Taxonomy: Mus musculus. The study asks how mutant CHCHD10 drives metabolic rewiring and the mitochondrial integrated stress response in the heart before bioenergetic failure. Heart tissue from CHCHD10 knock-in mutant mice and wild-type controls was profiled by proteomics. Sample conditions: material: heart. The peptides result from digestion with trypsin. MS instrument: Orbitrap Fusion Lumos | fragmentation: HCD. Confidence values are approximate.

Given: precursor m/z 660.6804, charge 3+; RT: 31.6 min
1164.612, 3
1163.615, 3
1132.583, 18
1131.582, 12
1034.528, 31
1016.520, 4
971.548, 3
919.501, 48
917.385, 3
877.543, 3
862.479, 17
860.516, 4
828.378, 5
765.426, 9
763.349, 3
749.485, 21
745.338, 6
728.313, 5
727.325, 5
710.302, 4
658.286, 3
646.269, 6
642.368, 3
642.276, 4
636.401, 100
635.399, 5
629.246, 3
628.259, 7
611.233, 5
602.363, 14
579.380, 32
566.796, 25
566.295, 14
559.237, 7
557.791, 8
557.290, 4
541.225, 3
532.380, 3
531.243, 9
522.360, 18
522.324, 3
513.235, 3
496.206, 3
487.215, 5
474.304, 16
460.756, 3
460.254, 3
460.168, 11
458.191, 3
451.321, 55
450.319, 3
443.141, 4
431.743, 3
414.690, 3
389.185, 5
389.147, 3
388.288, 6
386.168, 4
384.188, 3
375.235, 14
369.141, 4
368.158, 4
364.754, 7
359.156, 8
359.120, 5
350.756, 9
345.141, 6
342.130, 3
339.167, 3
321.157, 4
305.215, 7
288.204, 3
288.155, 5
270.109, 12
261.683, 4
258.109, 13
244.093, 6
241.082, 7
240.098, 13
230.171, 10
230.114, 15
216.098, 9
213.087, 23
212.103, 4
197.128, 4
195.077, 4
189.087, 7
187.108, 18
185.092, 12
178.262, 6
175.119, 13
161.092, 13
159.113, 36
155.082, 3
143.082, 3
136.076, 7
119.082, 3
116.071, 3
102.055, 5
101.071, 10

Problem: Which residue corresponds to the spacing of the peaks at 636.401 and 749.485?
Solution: Spacing 113.084 -> leucine or isoleucine (L/I), residue mass 113.084.

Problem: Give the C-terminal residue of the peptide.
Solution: Residue: lysine (K).

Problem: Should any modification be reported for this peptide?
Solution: Yes. Modification entry: a TMTpro tag on K16.

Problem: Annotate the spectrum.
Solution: 451.321 (y_1 +K[TMTpro]), 522.360 (y_2 +A), 261.683 (y_2²⁺), 579.380 (y_3 +G), 636.401 (y_4 +G), 749.485 (y_5 +L), 877.543 (y_6 +Q), 187.108 (b_2 +SV), 288.155 (b_3 +T), 531.243 (b_5 +NE), 646.269 (b_6 +D), 745.338 (b_7 +V), 860.516 (y_6-NH3), 384.188 (b_4-H2O), 513.235 (b_5-H2O), 628.259 (b_6-H2O), 629.246 (b_6-NH3), 727.325 (b_7-H2O), 728.313 (b_7-NH3), 828.378 (b_8-H2O), 159.113 (a_2), 345.141 (TNE internal), 359.120 (NED internal), 359.156 (TQE internal), 368.158 (QEQ-H2O internal), 386.168 (QEQ internal), 458.191 (NEDV internal), 460.168 (TNED internal), 487.215 (TQEQ internal), 101.071 (imm Q), 102.055 (imm E), 305.215 (tag ion)

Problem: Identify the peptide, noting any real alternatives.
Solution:
  SVTNEDVTQEQLGGAK[TMTpro] 99%

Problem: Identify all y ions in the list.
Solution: y1, y2, y3, y4, y5 and y6.

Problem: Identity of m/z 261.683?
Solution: The annotation at m/z 261.683 is y_2²⁺, which stands for the last 2 residues (AK), charge 2+.